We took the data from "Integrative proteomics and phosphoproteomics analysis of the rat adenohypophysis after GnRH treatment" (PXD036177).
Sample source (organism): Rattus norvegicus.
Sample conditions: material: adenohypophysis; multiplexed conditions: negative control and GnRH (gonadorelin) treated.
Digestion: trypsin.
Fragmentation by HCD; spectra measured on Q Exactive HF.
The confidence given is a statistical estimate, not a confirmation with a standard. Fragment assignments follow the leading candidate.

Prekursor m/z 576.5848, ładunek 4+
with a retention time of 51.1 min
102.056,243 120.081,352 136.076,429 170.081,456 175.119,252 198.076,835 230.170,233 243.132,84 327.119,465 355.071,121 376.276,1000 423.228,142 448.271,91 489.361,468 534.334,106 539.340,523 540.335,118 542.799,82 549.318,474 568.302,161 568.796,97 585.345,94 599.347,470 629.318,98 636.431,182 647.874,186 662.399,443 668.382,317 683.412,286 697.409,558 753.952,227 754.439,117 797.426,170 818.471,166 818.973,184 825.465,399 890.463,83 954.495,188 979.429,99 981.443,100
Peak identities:
| m/z | ion |
|---|---|
| 376.276 | y1+ |
| 697.409 | b10++ |
| 539.340 | y2+ |
| 599.347 | b8++ |
| 136.076 | Imm-Y |
| 668.382 | y3+ |
| 102.056 | Imm-E |
| 230.170 | whole tag |
| 753.952 | b11++ |
| 954.495 | b6-NH3+ |
| 647.874 | b9++ |
| 818.973 | b12++ iso1 |
| 797.426 | y4+ |
| 818.471 | b12++ |
| 568.302 | int PVLEE |
Assignment: [+229.1629]-MDELRPLIPVLEEYK[+229.1629]
Reliability: 99%
Monoisotopic mass: 2302.3012 Da
Error: +3.8 ppm
Share of listed intensity explained: 46%
Bonds covered: 7 of 14
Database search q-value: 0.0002
Organism: Rattus norvegicus
Observed mass: 2302.310 Da